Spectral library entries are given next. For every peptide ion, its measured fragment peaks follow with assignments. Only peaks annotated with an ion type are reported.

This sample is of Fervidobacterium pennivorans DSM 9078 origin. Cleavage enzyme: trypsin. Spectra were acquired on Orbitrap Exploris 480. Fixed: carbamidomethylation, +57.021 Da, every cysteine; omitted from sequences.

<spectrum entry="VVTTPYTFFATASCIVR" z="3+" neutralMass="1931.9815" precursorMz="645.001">
<Mz>120.0807 136.0756 145.0969 155.0810 171.1490 173.0920 175.1200 185.1646 199.1440 213.1597 219.1127 233.1283 261.1235 265.1189 274.1879 282.1816 344.1600 362.1705 383.2257 387.2751 463.2212 509.2383 547.3043 628.3176 634.3333 705.3708 744.3860 757.8751 758.3768 806.4178 859.4456 877.4542 891.4722 909.4663 1006.5073 1024.5229 1153.5892 1171.5947 1254.6367 1272.6366</Mz>
<int>999 267 72 36 529 53 186 86 264 48 37 151 110 49 47 45 134 138 62 49 34 41 99 52 350 260 51 36 52 403 91 378 99 37 80 226 50 81 46 85</int>
<assignment>"Imm-F" "Imm-Y" "int AT-28" "int AT-18" "a2" "int AT" "y1" "int IV-28" "b2" "int IV" "int FA" "int PY-28" "int PY" "int YT" "y2" "b3-18" "int TPY-18" "int TPY" "b4-18" "y3" "int TTPY" "int PYTF" "y4" "y11-17^2+" "y5" "y6" "b7-18" "y13-18^2+" "y13-17^2+" "y7" "y8-18" "y8" "b8-18" "b8" "y9-18" "y9" "y10-18" "y10" "y11-18" "y11"</assignment>
</spectrum>
Confidence in the match: secure, 99%

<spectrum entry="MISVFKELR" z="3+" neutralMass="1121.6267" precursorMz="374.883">
<Mz>120.0806 158.0918 159.1128 173.1284 175.1189 187.1081 201.1233 217.1367 245.1316 276.1724 288.2025 346.7069 396.2417 417.2443 439.7594 496.2983 545.3422 692.4089 791.4785 878.5090</Mz>
<int>999 54 575 64 371 195 181 768 61 79 373 346 134 459 296 76 472 869 113 215</int>
<assignment>"Imm-F" "y1-17" "int SV-28" "int IS-28" "y1" "int SV" "int IS" "a2" "b2" "int FK" "y2" "y5^2+" "y6^2+" "y3" "y7^2+" "y8^2+" "y4" "y5" "y6" "y7"</assignment>
</spectrum>
Confidence in the match: secure, 99%

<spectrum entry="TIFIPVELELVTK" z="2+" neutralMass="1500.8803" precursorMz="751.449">
<Mz>120.0808 129.1019 147.1129 173.1287 183.1491 187.1439 197.1286 201.1237 211.1439 215.1389 233.1650 248.1611 261.1585 326.1705 342.2030 344.1975 347.2275 356.2184 362.2069 372.1768 439.2567 447.2941 460.3123 475.2951 514.3062 568.2962 589.3558 681.3807 702.4334 831.4833 930.5438 1009.6046 1027.6018 1140.6885 1287.7570</Mz>
<int>331 44 33 15 99 865 70 15 45 999 224 71 58 158 15 29 32 17 635 27 101 30 70 17 147 185 47 296 64 121 63 33 867 64 134</int>
<assignment>"Imm-F" "y1-18" "y1" "int VT-28" "int IP-28" "a2" "b2-18" "int VT" "int IP" "b2" "int IF-28" "y2" "int IF" "int PVE" "int VEL" "b3-18" "y3" "int LEL" "b3" "int ELE" "int IPVE" "a4" "y4" "b4" "y9^2+" "int PVELE" "y5" "int PVELEL" "y6" "y7" "y8" "y9-18" "y9" "y10" "y11"</assignment>
</spectrum>
Confidence in the match: secure, 99%

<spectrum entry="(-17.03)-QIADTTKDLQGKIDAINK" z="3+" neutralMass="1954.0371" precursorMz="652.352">
<Mz>129.1021 130.0862 147.1126 186.1234 187.0712 197.1283 200.1389 225.1232 228.1340 244.1290 261.1557 296.1608 300.1563 411.1867 445.2767 485.2721 512.2344 550.3284 553.9678 560.3038 577.6473 595.2698 646.6828 671.8864 673.3880 722.4132 755.8930 772.9339 791.4071 830.4468 838.4001 856.4044 858.5085 865.9674 1097.5502</Mz>
<int>999 187 312 170 114 418 189 99 63 129 360 110 84 66 111 134 88 69 56 184 107 92 75 96 237 136 86 107 74 101 56 334 236 79 90</int>
<assignment>"y1-18" "y1-17" "y1" "int GK" "int AD" "a2" "int IN-28" "b2" "int IN" "y2-17" "y2" "b3" "int IAD" "b4" "y4" "y9-17^2+" "b5" "y10^2+" "y15^3+" "y5" "y16^3+" "b6-18" "p-17^3+" "y12^2+" "y6" "y13^2+" "b14^2+" "y14^2+" "b15^2+" "y15^2+" "b8-18" "b8" "y8" "y16^2+" "b10"</assignment>
</spectrum>
Confidence in the match: secure, 99%

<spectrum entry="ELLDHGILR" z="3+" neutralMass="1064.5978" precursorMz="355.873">
<Mz>158.0927 175.1189 195.0869 199.1809 201.1229 215.1391 225.0980 225.1236 227.1743 229.1184 253.0931 271.1759 288.2022 298.1873 310.1140 346.6955 366.1778 401.2873 403.2376 412.2429 421.2534 423.1991 441.2834 458.3086 468.7871 595.3671 710.3940</Mz>
<int>40 213 32 59 51 166 135 59 15 35 316 62 120 999 36 222 64 91 172 382 16 44 21 959 21 230 129</int>
<assignment>"y1-17" "y1" "int HG" "int LL-28" "int LD-28" "a2" "int DH-28" "b2-18" "int LL" "int LD" "int DH" "y2-17" "y2" "y5^2+" "int DHG" "y6-18^2+" "int LDH" "y3" "y7-18^2+" "y7^2+" "int HGIL" "int LDHG" "y4-17" "y4" "y8^2+" "y5" "y6"</assignment>
</spectrum>
Confidence in the match: secure, 99%